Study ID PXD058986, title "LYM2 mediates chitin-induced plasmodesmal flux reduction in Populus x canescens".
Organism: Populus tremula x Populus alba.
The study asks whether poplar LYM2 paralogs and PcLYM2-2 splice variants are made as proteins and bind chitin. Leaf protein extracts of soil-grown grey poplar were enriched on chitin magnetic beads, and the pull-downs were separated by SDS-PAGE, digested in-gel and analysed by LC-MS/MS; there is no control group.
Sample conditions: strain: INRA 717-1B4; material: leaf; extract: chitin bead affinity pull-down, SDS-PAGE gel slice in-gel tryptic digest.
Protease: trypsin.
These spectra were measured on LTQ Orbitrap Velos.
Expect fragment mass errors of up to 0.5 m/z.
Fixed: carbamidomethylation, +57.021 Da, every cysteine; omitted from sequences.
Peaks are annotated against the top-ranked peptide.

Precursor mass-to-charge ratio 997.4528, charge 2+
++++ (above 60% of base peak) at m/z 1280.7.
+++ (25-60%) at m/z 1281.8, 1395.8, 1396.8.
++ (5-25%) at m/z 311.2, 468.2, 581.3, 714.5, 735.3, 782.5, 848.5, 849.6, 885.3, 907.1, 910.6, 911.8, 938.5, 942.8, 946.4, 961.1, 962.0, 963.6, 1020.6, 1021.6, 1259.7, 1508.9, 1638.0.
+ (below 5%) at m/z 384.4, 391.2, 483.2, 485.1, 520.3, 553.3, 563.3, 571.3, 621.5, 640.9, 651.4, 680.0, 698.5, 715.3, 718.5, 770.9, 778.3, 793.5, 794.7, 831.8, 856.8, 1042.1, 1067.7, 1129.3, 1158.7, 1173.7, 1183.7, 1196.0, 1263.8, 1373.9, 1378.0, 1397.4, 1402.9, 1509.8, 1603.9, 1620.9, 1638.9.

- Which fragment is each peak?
  391.2 y3, 520.3 y4, 621.5 y5, 735.3 y6, 848.5 y7, 963.6 y8, 1020.6 y9, 1183.7 y10, 1280.7 y11, 640.9 y11++, 1395.8 y12, 698.5 y12++, 1508.9 y13, 1638.0 y14, 714.5 b7, 1259.7 b12, 1373.9 b13, 1603.9 b15, 718.5 y6-NH3, 1263.8 y11-NH3, 1620.9 y14-NH3, 468.2 b5-H2O, 581.3 b6-H2O, 793.5 b8-H2O, 571.3 a6, 715.3 b7 iso1, 1021.6 y9 iso1, 1281.8 y11 iso1, 1396.8 y12 iso1, 1509.8 y13 iso1, 1638.9 y14 iso1

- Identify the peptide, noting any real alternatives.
  EAGVEIDPYGDLNTESER
Chance of being right: 0.99

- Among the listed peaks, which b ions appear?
  b7, b12, b13 and b15.

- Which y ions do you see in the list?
  y3, y4, y5, y6, y7, y8, y9, y10, y11, y12, y13 and y14.

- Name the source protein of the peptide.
  aspartate--tRNA ligase (POPTR_006G085400, B9HBL6, Populus trichocarpa), residues 401 to 418 (other genes whose proteins hold it: 2).

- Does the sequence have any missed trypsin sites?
  None.